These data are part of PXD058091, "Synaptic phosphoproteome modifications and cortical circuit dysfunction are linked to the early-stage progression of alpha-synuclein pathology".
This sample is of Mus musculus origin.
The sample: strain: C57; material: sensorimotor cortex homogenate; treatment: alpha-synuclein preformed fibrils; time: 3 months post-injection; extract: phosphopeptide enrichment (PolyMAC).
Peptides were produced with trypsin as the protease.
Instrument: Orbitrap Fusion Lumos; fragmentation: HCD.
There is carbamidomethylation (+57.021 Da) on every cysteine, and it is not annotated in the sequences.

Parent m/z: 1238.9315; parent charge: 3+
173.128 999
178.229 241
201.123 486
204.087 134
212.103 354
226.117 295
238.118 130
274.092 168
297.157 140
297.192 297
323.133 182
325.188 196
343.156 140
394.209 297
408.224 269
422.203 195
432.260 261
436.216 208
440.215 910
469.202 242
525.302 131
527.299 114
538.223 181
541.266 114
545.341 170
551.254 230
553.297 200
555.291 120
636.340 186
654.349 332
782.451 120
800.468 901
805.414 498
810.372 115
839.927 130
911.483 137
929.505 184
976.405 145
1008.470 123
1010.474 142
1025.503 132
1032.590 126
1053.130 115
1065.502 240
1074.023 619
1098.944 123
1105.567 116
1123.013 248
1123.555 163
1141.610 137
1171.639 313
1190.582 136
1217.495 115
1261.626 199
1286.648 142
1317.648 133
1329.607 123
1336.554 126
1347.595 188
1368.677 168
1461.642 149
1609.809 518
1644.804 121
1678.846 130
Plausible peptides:
1. SIEPGGIDITLSSSLPQAGDS(ph)PPEDNKEPGTLWVK [fairly high]
Modifications: phosphorylation on S21; Formula: C159H253N40O60P; Precursor error: +0.4 ppm; Matched intensity: 64%; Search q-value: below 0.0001
Ion assignments:
173.128 a(2)
201.123 b(2)
212.103 int(PGG)
226.117 int(PQ)
297.157 int(PQA)
325.188 int(PGGI)
432.260 y(3)
440.215 int(PGGID)
469.202 int(PQAGD)
541.266 b(6)
545.341 y(4)
553.297 int(PGGIDI)
555.291 int(PGTLW)
636.340 b(7)-18
654.349 b(7)
782.451 y(7)-18
800.468 y(7)
805.414 y(14)^2+
839.927 y(15)-98^2+
911.483 y(8)-18
929.505 y(8)
1010.474 y(18)^2+
1025.503 y(19)-98^2+
1065.502 y(19)-18^2+
1074.023 y(20)-98^2+
1123.013 y(20)^2+
1171.639 y(10)
1317.648 y(25)-98^2+
1609.809 y(14)
1644.804 y(31)^2+
1678.846 b(17)-17